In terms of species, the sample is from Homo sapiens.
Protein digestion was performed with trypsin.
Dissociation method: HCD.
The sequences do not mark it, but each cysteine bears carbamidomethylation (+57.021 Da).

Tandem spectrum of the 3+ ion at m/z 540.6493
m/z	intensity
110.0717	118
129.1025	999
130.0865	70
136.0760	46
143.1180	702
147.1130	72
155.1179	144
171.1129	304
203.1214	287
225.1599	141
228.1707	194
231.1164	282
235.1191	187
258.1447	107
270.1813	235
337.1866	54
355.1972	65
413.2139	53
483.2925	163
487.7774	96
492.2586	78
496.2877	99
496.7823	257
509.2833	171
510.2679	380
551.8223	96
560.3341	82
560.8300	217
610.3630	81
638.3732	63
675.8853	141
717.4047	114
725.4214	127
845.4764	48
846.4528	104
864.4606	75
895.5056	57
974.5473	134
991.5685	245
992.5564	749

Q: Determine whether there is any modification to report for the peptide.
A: Yes, deamidation on Q14.

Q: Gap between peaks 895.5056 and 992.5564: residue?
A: The gap equals 97.0508 and corresponds to proline (P), which has a residue mass of 97.0528.

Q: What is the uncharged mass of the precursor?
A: Neutral mass: 1618.926 Da; formula: (m/z − 1.00728) × 3.

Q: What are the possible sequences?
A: GLVMVKPGSIKPHQ[Deamidated]K
Conf.: very strong, 99%
Alternatives: -

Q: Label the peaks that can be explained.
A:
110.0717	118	imm(H)
129.1025	999	y(1)-H2O
130.0865	70	y(1)-NH3
136.0760	46	unassigned
143.1180	702	a(2)
147.1130	72	y(1)
155.1179	144	unassigned
171.1129	304	b(2)
203.1214	287	internal VM-CO
225.1599	141	unassigned
228.1707	194	internal VK
231.1164	282	internal VM
235.1191	187	internal PH
258.1447	107	y(2)-H2O
270.1813	235	b(3)
337.1866	54	unassigned
355.1972	65	internal PGSI
413.2139	53	y(3)
483.2925	163	internal PGSIK
487.7774	96	y(9)-H2O²⁺
492.2586	78	y(4)-H2O
496.2877	99	unassigned
496.7823	257	y(9)²⁺
509.2833	171	unassigned
510.2679	380	y(4)
551.8223	96	y(10)-H2O²⁺
560.3341	82	unassigned
560.8300	217	y(10)²⁺
610.3630	81	y(11)²⁺
638.3732	63	y(5)
675.8853	141	y(12)²⁺
717.4047	114	unassigned
725.4214	127	y(13)²⁺
845.4764	48	unassigned
846.4528	104	unassigned
864.4606	75	unassigned
895.5056	57	y(8)
974.5473	134	y(9)-H2O
991.5685	245	unassigned
992.5564	749	y(9)

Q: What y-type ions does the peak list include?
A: y1, y3, y4, y5, y8, y9, y10, y11, y12 and y13.

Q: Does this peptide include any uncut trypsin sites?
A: There are none.

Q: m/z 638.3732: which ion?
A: mz=638.3732; ion=y(5); description=the last 5 residues (KPHQK), charge 1+

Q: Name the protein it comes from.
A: Elongation factor Tu, mitochondrial (TUFM, P49411), residues 340 to 354.